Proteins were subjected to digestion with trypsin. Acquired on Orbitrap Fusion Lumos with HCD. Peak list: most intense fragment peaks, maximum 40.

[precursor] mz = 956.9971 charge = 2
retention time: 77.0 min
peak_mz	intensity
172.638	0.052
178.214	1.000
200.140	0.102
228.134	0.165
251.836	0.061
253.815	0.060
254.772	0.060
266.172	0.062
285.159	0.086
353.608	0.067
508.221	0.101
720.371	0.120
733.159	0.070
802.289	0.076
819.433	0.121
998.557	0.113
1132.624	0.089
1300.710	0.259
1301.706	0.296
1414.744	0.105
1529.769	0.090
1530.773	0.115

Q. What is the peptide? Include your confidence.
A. NIGVDNPAAK(gg)VLVDMSR [99%]

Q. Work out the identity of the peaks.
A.
a2	200.140
b2	228.134
b3	285.159
y4	508.221
y6	720.371
y7	819.433
y9	1132.624
y11	1300.710
y11 M+1	1301.706
y12	1414.744
y13	1529.769
y13 M+1	1530.773

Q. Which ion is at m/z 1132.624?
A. The identity of the m/z 1132.624 peak is y9: the last 9 residues (AKVLVDMSR), charge 1+.

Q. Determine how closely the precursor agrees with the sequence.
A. The m/z calculates to 956.9991, so the error is -2.1 ppm.

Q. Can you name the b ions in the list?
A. b2 and b3.

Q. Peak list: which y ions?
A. y4, y6, y7, y9, y11, y12 and y13.